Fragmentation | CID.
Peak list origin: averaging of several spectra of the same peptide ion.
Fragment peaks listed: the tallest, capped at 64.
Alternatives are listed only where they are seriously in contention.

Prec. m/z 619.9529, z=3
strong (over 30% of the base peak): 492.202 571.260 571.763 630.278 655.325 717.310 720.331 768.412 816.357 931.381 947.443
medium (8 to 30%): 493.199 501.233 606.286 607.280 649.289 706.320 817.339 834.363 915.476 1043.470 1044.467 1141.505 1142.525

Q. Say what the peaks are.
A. 492.202 = b4 | 493.199 = b4 M+1 | 501.233 = y3 | 571.260 = y8++ | 571.763 = y8++ M+1 | 630.278 = y4 | 717.310 = b6 | 816.357 = y5 | 931.381 = y6 | 1044.467 = y7 | 1141.505 = y8 | 1142.525 = y8 M+1

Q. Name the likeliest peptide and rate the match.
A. FSQEPQPIDWEYYR (99%)

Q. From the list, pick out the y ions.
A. y3, y4, y5, y6, y7 and y8.